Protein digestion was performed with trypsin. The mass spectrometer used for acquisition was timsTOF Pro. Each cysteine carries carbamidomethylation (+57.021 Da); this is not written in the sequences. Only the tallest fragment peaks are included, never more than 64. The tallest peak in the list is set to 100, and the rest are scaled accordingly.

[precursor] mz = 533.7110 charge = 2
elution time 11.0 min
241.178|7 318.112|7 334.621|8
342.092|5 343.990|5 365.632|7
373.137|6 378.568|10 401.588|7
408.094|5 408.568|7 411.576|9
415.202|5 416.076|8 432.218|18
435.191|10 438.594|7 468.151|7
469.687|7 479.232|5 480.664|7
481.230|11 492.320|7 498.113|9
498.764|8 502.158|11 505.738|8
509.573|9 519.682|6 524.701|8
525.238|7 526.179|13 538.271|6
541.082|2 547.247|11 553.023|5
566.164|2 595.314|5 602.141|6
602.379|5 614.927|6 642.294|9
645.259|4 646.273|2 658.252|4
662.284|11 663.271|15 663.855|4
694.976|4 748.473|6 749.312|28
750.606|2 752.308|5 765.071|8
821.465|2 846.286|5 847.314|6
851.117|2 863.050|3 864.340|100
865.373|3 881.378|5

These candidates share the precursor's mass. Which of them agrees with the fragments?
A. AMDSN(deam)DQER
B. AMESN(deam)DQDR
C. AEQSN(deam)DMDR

Final answer: A, AMDSN(deam)DQER. Ion matches (b and y): 6 for A, 1 for B and 0 for C.

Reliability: confident
What each peak is:
318.112  b(3)
373.137  int(DQE)
415.202  y(3)-NH3
432.218  y(3)
502.158  b(5)-H2O
524.701  prec-H2O++
547.247  y(4)
645.259  y(5)-NH3
662.284  y(5)
749.312  y(6)
847.314  y(7)-NH3
864.340  y(7)